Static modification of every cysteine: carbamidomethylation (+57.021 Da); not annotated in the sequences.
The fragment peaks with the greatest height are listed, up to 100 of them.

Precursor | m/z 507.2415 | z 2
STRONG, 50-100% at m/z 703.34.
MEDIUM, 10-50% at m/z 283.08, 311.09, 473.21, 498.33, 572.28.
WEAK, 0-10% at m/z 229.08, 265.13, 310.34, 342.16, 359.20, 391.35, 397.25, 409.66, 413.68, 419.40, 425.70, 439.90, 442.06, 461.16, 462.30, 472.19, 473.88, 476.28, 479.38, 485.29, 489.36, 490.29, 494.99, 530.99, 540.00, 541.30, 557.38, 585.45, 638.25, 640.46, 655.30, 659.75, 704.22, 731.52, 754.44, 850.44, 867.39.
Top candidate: YFMVNPDK (0.99)
PTMs: none
Cleavages seen: 5 of 7
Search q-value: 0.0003
From protein: 2-oxoisovalerate dehydrogenase subunit beta (bfmBAB, P37941)
Protein positions: 309-316
Organism: Bacillus subtilis
Neutral mass: 1012.468 Da
Order taken from the database: P6-K8
Peak identities:
y6+ 703.34
a2+ 283.08
b2+ 311.09
y5+ 572.28
p-H2O++ 498.33
y4+ 473.21
b3+ 442.06
y7+ 850.44
y3+ 359.20
y3-NH3+ 342.16
b5+ 655.30
b4+ 541.30
y6+ M+1 704.22

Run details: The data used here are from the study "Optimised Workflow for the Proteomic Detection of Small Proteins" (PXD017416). The material is from Bacillus subtilis subsp. subtilis str. 168. Sample conditions: strain: 168 trp+; material: cells; extract: trypsin digest; method: LTQ Orbitrap Elite, CID. Digestion was done with trypsin. Fragmentation was done with CID. MS2 resolution: low (0.5 m/z tolerance).